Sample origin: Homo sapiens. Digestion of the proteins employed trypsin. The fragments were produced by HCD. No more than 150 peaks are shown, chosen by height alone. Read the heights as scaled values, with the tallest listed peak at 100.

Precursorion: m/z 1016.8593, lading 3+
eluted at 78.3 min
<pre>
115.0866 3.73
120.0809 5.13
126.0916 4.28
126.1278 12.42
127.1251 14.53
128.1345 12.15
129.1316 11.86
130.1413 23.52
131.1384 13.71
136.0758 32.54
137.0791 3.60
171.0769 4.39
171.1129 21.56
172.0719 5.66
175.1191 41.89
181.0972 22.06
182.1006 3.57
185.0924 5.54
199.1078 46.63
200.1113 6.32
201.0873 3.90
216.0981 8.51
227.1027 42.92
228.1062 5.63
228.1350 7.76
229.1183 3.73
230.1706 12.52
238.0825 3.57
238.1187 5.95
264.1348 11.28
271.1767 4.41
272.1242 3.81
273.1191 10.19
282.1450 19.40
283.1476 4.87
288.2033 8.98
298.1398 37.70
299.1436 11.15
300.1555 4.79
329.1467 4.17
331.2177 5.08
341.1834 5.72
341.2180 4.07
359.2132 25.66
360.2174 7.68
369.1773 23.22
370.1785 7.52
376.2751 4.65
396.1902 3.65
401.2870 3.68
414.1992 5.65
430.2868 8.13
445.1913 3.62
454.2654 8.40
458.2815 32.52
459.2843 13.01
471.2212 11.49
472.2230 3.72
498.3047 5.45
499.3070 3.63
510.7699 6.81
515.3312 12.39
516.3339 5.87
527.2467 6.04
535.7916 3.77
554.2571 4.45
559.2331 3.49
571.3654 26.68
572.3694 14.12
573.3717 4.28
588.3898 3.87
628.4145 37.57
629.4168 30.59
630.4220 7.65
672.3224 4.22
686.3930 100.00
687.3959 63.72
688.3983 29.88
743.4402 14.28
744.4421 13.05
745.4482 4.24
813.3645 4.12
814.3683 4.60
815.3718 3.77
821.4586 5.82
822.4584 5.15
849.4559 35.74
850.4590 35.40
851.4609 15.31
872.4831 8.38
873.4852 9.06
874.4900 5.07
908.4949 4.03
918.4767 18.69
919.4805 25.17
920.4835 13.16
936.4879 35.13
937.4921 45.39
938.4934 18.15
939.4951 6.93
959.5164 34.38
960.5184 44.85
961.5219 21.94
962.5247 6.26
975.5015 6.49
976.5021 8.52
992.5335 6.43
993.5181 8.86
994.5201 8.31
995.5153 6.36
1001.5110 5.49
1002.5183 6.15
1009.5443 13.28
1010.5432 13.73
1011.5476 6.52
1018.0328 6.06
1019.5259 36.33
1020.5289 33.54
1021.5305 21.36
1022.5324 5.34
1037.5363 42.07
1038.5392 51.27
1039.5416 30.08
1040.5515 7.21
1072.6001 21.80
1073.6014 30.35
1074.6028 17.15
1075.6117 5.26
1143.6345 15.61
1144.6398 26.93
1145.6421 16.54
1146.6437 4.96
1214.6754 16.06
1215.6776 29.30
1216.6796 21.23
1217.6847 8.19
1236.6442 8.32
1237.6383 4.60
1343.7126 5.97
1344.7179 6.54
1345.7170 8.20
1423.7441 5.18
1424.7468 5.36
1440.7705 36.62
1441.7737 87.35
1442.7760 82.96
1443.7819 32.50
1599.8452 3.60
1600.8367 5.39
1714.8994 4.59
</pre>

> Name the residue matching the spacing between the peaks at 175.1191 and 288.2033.
Gap: 113.0842 | Match: leucine or isoleucine (L/I) | Residue mass: 113.0841

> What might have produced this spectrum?
1) [+229.1629]-EVLDYSTPTTNGTPEAALSEDINLIR 0.99

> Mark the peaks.
tag reporter at 126.1278, tag reporter at 127.1251, tag reporter at 128.1345, tag reporter at 129.1316, tag reporter at 130.1413, tag reporter at 131.1384, imm. Y at 136.0758, imm. Y M+1 at 137.0791, int. TP-CO at 171.1129, int. NG at 172.0719, y1+ at 175.1191, int. TP-H2O at 181.0972, int. TP-H2O M+1 at 182.1006, int. TP at 199.1078, int. TP M+1 at 200.1113, int. EA at 201.0873, int. TN at 216.0981, int. PE at 227.1027, int. PE M+1 at 228.1062, int. IN at 228.1350, int. LD at 229.1183, intact tag at 230.1706, y2-NH3+ at 271.1767, int. EAA at 272.1242, int. TNG at 273.1191, int. TPT-H2O at 282.1450, int. TPT-H2O M+1 at 283.1476, y2+ at 288.2033, int. PEA at 298.1398, int. PEA M+1 at 299.1436, int. TPT at 300.1555, a1+ at 331.2177, int. INL at 341.2180, b1+ at 359.2132, b1+ M+1 at 360.2174, int. PEAA at 369.1773, int. PEAA M+1 at 370.1785, y3+ at 401.2870, int. PTTN at 414.1992, a2+ at 430.2868, int. LSED at 445.1913, b2+ at 458.2815, b2+ M+1 at 459.2843, int. PTTNG at 471.2212, int. PTTNG M+1 at 472.2230, y4-NH3+ at 498.3047, y4-NH3+ M+1 at 499.3070, y4+ at 515.3312, y4+ M+1 at 516.3339, b3+ at 571.3654, b3+ M+1 at 572.3694, b3+ M+2 at 573.3717, y5+ at 628.4145, y5+ M+1 at 629.4168, y5+ M+2 at 630.4220, b4+ at 686.3930, b4+ M+1 at 687.3959, b4+ M+2 at 688.3983, y6+ at 743.4402, y6+ M+1 at 744.4421, y6+ M+2 at 745.4482, a5+ at 821.4586, a5+ M+1 at 822.4584, b5+ at 849.4559, b5+ M+1 at 850.4590, b5+ M+2 at 851.4609, y7+ at 872.4831, y7+ M+1 at 873.4852, y7+ M+2 at 874.4900, a6+ at 908.4949, b6-H2O+ at 918.4767, b6+ at 936.4879, y8+ at 959.5164, a7+ at 1009.5443, a7+ M+1 at 1010.5432, a7+ M+2 at 1011.5476, b7-H2O+ at 1019.5259, b7-H2O+ M+1 at 1020.5289, b7-H2O+ M+2 at 1021.5305, b7-H2O+ M+3 at 1022.5324, b7+ at 1037.5363, b7+ M+1 at 1038.5392, b7+ M+2 at 1039.5416, b7+ M+3 at 1040.5515, y9+ at 1072.6001, y10+ at 1143.6345, y11+ at 1214.6754, y12+ at 1343.7126, y12+ M+1 at 1344.7179, y12+ M+2 at 1345.7170, y13-NH3+ at 1423.7441, y13-NH3+ M+1 at 1424.7468, y13+ at 1440.7705

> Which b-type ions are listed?
b1, b2, b3, b4, b5, b6 and b7.

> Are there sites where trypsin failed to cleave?
Zero.

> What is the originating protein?
Signal recognition particle receptor subunit alpha (SRPRA, P08240), residues 257 to 282.